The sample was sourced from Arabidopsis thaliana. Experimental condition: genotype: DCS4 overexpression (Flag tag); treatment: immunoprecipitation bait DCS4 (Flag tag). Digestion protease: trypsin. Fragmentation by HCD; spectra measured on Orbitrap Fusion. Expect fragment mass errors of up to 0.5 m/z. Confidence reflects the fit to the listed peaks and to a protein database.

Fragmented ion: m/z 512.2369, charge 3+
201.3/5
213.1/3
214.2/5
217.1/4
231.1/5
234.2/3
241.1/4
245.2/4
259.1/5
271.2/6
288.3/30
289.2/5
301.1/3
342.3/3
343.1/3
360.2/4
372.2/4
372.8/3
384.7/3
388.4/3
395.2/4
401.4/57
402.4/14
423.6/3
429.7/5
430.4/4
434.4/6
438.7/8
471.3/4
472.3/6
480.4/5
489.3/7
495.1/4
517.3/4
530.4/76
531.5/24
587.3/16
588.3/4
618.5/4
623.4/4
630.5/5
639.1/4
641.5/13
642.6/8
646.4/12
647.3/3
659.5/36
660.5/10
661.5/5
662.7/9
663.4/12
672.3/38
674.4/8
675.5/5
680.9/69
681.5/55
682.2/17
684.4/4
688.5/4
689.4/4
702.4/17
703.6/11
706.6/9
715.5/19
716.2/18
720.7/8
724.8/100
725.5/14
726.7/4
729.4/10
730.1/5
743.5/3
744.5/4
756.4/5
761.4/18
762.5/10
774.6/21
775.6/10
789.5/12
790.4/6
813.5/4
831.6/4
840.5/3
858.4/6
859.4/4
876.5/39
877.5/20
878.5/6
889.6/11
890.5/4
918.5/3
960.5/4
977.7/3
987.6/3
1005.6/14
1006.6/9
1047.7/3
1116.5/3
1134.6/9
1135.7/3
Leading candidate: ESAEIEKAM(ox)EEPR
Probability correct: 65%
Fragment matches: y4 or b5 (530.4) | b12^2+ (680.9) | y3 (401.4) | y7 (876.5) | b6 (659.5) | b3 (288.3) | y7 13C (877.5) | y8 or b9 (1005.6) | y3 13C (402.4) | b6 13C (660.5) | b10 (1134.6) | b8-H2O (840.5) | b10 13C (1135.7)